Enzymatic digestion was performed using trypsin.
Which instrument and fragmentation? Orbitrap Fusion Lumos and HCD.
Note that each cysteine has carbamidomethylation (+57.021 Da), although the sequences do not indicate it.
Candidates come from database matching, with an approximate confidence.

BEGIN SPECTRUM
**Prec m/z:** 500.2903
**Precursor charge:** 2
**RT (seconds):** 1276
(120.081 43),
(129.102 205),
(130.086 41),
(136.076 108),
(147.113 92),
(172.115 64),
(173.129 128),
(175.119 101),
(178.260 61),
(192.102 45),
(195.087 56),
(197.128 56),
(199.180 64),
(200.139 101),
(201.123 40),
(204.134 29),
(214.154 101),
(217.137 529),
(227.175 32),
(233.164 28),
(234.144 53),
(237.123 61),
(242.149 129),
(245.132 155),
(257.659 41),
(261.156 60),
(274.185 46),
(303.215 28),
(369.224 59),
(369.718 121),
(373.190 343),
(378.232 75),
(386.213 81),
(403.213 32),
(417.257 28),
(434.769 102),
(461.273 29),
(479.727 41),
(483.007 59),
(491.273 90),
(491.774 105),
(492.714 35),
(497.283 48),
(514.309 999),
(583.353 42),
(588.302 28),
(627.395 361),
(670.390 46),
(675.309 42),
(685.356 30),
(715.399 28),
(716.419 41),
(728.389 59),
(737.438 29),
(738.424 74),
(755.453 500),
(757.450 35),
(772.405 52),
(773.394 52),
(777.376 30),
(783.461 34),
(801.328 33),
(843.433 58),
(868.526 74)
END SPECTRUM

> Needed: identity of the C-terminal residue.
K, lysine.

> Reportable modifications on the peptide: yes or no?
No, nothing to report.

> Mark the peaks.
147.113 → y_1 +K
303.215 → y_2 +R
417.257 → y_3 +N
514.309 → y_4 +P
257.659 → y_4(2+)
627.395 → y_5 +I
755.453 → y_6 +Q
378.232 → y_6(2+)
434.769 → y_7(2+) +L
245.132 → b_2 +ML
373.190 → b_3 +Q
129.102 → y_1-H2O
130.086 → y_1-NH3
497.283 → y_4-NH3
738.424 → y_6-NH3
369.718 → y_6-NH3(2+)
217.137 → a_2
491.774 → precursor-NH3(2+)
214.154 → LQ-CO internal
242.149 → LQ internal

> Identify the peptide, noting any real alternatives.
#1 MLQIPNRK (high, 99%)

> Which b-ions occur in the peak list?
b2 and b3.

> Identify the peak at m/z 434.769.
The ion at m/z 434.769 is y_7(2+), corresponding to the last 7 residues (LQIPNRK), charge 2+.

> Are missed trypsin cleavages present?
The chain stayed uncut after R7, which makes 1.